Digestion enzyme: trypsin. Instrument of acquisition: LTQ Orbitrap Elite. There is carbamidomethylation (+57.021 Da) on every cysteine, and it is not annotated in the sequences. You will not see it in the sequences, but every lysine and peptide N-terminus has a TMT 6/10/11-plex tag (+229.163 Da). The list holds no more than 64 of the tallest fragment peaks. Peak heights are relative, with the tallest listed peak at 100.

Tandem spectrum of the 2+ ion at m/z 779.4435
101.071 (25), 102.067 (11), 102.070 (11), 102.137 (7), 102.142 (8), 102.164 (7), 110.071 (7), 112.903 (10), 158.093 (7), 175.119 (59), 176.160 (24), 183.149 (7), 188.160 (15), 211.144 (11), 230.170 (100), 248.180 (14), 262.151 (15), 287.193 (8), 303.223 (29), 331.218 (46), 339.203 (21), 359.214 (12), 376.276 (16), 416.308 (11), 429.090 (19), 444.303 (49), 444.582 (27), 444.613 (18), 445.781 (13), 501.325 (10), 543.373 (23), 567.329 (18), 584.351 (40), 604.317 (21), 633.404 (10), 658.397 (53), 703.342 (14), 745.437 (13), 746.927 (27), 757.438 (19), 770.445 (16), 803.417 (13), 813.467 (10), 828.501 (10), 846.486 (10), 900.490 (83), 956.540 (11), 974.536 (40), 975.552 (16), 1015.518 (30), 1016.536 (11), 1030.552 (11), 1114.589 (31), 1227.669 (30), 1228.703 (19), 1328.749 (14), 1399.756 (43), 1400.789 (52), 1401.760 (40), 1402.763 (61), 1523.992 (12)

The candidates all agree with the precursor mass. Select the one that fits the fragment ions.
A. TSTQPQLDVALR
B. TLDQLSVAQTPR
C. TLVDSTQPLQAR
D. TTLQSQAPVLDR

Select C (TLVDSTQPLQAR).

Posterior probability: 0.99
Marked peaks: Imm-Q 101.07 | y1-NH3 158.09 | y1 175.12 | int. PL-CO 183.15 | int. PL 211.14 | whole tag 230.17 | a1 303.22 | b1 331.22 | int. QPL 339.20 | a2 416.31 | b2 444.30 | b3 543.37 | y5-NH3 567.33 | y5 584.35 | b4 658.40 | b5 745.44 | precursor-H2O^2+ 770.45 | b6 846.49 | y8 900.49 | b7 974.54 | y9 1015.52 | y10 1114.59 | y11 1227.67